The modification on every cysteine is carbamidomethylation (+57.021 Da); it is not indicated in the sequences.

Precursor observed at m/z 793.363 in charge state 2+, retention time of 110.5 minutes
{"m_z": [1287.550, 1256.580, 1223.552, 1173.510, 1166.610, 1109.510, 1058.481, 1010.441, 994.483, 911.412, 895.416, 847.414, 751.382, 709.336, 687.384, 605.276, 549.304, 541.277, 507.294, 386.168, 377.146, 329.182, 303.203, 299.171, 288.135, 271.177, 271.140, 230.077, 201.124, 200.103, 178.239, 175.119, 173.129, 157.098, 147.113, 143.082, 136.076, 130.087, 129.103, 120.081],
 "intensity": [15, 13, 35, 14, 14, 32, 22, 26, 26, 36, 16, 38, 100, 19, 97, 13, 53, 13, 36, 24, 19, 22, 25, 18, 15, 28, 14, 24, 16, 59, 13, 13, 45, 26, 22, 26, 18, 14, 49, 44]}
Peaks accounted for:
147.11 y1
303.20 y3
507.29 y5
751.38 y7
911.41 y8
1058.48 y9
1173.51 y10
1287.55 y11
143.08 b1
200.10 b2
299.17 b3
129.10 y1-H2O
130.09 y1-NH3
687.38 y7-CH4SO
847.41 y8-CH4SO
994.48 y9-CH4SO
1109.51 y10-CH4SO
1223.55 y11-CH4SO
271.18 a3
271.14 int(GVN)
377.15 int(NDF)
386.17 int(GVND)
605.28 int(PM[Oxidation]GFGV)
120.08 imm F
Putative peptide: [Carbamyl]-VGVNDFCPM[Oxidation]GFGVK (50%) / [Carbamyl]-VGVNDFCP[Oxidation]MGFGVK (35%)
Protein match: Biglycan (BGN, P21810) | Protein's organism: Homo sapiens

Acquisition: Source species: Homo sapiens. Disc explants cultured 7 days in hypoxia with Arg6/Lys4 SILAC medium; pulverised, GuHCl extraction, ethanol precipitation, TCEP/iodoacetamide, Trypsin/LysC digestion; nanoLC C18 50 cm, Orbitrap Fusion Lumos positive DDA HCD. Conditions of this sample: material: nucleus pulposus; clinical group: adolescent idiopathic scoliosis (young, non-degenerated); treatment: ex vivo explant culture with heavy arginine and lysine in hypoxia (1% oxygen); time: 7 days; medium: arginine- and lysine-free alpha-MEM with 10% dialysed FBS, Arg6 and Lys4. Cleavage enzyme: trypsin. Acquisition: HCD on Orbitrap Fusion Lumos.